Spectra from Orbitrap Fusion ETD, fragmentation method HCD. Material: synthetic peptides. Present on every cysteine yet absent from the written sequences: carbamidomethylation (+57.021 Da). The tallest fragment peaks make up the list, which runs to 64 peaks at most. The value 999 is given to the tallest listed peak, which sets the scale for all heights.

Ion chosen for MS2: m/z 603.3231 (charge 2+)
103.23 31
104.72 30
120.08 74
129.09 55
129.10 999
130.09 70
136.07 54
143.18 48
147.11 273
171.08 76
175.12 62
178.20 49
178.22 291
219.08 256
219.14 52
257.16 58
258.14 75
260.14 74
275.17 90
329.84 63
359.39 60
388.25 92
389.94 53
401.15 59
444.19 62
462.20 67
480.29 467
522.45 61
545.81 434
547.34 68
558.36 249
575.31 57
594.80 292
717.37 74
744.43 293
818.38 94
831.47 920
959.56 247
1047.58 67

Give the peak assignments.
| m/z | ion |
|---|---|
| 147.11 | y1 +K |
| 275.17 | y2 +Q |
| 388.25 | y3 +L |
| 558.36 | y5 +GL |
| 744.43 | y6 +W |
| 831.47 | y7 +S |
| 959.56 | y8 +K |
| 480.29 | y8++ |
| 545.81 | y9++ +M |
| 462.20 | b4 |
| 818.38 | b7 +WGL |
| 129.10 | y1-H2O |
| 130.09 | y1-NH3 |
| 258.14 | y2-NH3 |
| 444.19 | b4-H2O |
| 219.08 | a2 |
| 594.80 | p-NH3++ |
| 260.14 | internal-MK |

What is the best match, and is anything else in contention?
DMKSWGLLQK - 99%

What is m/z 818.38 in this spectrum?
The identity of the m/z 818.38 peak is b7: the first 7 residues (DMKSWGL), charge 1+.

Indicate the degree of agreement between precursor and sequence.
With a calculated m/z of 603.3210, the error comes to +3.5 ppm.